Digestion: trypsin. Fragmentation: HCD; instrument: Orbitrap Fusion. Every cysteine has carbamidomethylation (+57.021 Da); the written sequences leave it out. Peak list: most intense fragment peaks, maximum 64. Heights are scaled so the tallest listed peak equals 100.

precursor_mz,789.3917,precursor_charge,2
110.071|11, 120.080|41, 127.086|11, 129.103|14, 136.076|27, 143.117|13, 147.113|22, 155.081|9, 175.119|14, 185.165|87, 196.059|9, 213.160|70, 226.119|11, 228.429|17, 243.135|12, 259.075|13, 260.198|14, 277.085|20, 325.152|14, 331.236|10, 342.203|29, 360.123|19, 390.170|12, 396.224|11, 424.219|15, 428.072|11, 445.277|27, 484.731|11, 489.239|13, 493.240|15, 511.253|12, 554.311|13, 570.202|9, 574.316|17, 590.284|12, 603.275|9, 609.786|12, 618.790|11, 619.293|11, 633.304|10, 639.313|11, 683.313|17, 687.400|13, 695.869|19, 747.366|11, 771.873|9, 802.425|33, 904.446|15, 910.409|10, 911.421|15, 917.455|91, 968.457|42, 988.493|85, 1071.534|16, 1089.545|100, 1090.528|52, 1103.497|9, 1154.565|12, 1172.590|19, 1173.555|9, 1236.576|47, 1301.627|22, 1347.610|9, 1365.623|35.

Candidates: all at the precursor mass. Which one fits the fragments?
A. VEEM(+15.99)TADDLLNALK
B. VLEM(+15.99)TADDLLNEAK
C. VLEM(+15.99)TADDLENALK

Select C (VLEM(+15.99)TADDLENALK).

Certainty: 99%
Fragment ions:
m/z 147.113: y1
m/z 260.198: y2
m/z 331.236: y3
m/z 445.277: y4
m/z 574.316: y5
m/z 687.400: y6
m/z 802.425: y7
m/z 917.455: y8
m/z 988.493: y9
m/z 1089.545: y10
m/z 1236.576: y11
m/z 618.790: y11++
m/z 1365.623: y12
m/z 683.313: y12++
m/z 213.160: b2
m/z 342.203: b3
m/z 489.239: b4
m/z 590.284: b5
m/z 129.103: y1-H2O
m/z 1071.534: y10-H2O
m/z 609.786: y11-H2O++
m/z 1301.627: y12-CH4SO
m/z 1347.610: y12-H2O
m/z 185.165: a2
m/z 243.135: internal LE
m/z 259.075: internal EM(+15.99)-H2O
m/z 277.085: internal EM(+15.99)
m/z 390.170: internal LEM(+15.99)
m/z 619.293: y11++ isotope